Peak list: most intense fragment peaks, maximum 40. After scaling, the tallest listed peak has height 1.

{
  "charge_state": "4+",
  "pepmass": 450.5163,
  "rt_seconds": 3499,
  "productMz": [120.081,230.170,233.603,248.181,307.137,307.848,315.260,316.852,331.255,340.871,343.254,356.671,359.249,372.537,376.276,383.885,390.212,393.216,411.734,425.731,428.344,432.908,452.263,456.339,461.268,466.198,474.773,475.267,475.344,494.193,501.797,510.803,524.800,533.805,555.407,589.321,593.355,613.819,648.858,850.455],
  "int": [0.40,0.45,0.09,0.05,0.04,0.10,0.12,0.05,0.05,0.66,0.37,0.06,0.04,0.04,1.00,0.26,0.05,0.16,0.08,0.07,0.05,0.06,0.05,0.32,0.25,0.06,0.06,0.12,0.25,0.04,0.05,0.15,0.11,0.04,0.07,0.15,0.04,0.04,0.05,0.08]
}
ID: [+229.1629]-LIVEGAVVEFVK[+229.1629] plus a calcium ion in place of two protons (+37.947 Da), site not determined
Match confidence: 0.90
Organism: Mus musculus
Fragment annotation:
| m/z | ion |
|---|---|
| 376.28 | y(1) |
| 475.34 | y(2) |
| 343.25 | b(1) |
| 456.34 | b(2) |
| 555.41 | b(3) |
| 850.46 | b(6) |
| 359.25 | y(1)-17 |
| 613.82 | y(9)-18^2 |
| 315.26 | a(1) |
| 428.34 | a(2) |
| 120.08 | immonium F |
| 230.17 | tag ion |

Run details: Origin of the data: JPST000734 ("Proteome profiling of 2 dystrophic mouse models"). Sample species: Mus musculus. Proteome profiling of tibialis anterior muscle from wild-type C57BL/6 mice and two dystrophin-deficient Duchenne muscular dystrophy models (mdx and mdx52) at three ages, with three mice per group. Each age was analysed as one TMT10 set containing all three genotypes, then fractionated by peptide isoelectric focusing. The proteins were cleaved with trypsin. Setup: Q Exactive, HCD.